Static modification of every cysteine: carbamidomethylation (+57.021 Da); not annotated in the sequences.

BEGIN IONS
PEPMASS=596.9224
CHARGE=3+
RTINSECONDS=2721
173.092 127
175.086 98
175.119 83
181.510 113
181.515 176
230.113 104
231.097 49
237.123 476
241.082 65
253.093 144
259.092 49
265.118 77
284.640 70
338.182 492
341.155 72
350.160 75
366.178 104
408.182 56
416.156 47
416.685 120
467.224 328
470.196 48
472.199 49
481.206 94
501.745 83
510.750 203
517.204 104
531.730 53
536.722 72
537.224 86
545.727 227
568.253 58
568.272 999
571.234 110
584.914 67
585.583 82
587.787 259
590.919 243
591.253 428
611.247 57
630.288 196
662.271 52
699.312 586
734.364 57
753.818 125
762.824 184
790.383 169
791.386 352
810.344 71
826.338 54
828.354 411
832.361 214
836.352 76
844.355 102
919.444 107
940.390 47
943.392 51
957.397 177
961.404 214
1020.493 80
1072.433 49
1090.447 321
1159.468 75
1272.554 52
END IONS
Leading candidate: TYDHLW[+15.9949]EEMTEYR (high)
Mods: oxidation on W6
Chemical formula: C79H109N19O27S
Error: -0.4 ppm
Bonds covered: 11 of 12
Neutral mass: 1787.745 Da
Peak identities:
y1 175.12
TE internal 231.10
a2 237.12
EE-18 internal 241.08
DH internal 253.09
EE internal 259.09
b2 265.12
y4^2+ 284.64
y2 338.18
y5-18^2+ 341.16
y5^2+ 350.16
DHL internal 366.18
YDH internal 416.16
b6^2+ 416.69
y3 467.22
y7-18^2+ 470.20
b7-18^2+ 472.20
b7^2+ 481.21
b4 517.20
b8-18^2+ 536.72
b8-18^2+ iso1 537.22
b8^2+ 545.73
DHLW[+15.9949] internal 568.25
y4 568.27
y8-18^2+ 571.23
precursor-18^3+ 590.92
precursor-17^3+ 591.25
b9^2+ 611.25
b5 630.29
y5 699.31
y11-18^2+ 753.82
y11^2+ 762.82
y6-18 810.34
y6 828.35
b6 832.36
y12^2+ 844.36
b7-18 943.39
y7 957.40
b7 961.40
b8-18 1072.43
b8 1090.45
y8 1159.47
y9 1272.55

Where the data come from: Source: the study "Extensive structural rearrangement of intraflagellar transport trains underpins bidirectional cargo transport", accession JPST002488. Species: Chlamydomonas reinhardtii. Recorded for this sample: strain: CC-4422 (dhc1b-3, mt+); genotype: dhc1b-3 temperature-sensitive dynein-2 heavy chain mutant; material: cilia; treatment: 34 °C for 10 hours, in situ DSSO cross-linking; medium: Tris-acetate-phosphate (TAP); extract: DSSO cross-linked peptides, size exclusion chromatography fraction; fraction: SEC B12. Digest: trypsin. Spectrometer: Orbitrap Eclipse.